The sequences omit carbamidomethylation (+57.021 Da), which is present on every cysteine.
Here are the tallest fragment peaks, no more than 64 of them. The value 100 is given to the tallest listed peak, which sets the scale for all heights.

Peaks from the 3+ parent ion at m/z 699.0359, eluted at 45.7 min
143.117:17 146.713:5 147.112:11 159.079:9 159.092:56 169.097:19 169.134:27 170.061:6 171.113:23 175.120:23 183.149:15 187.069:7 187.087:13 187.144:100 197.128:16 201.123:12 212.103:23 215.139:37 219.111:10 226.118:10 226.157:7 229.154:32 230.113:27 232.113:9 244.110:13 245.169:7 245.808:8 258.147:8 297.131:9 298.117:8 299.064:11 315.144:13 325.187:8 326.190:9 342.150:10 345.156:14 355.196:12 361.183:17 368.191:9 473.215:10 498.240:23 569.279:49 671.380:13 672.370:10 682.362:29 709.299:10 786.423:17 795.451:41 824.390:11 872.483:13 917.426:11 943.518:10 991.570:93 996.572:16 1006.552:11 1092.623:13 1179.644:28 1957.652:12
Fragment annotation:
ion	m/z
y1	175.120
y3	361.183
y4	498.240
y5	569.279
y6	682.362
y7	795.451
y9	991.570
y10	1092.623
y11	1179.644
b2	215.139
b2-H2O	197.128
b4-H2O	355.196
a2	187.144
QT-H2O internal	212.103
QT internal	230.113
GW internal	244.110
WQ internal	315.144
TGW internal	345.156
TGWQ internal	473.215
imm. W	159.092
What it could be:
* TITGWQTQSTPVLLAHGER: high, 99%
PTMs: none
Error: +0.0 ppm
Intensity explained: 59%
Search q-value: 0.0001
Order not fixed by the main ion series: T1-I2, T3-Q8, P11-V12, G17-E18

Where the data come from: This sample is of Madurella mycetomatis origin. Peptides were produced with trypsin as the protease. How were the spectra acquired? On Q Exactive, using HCD.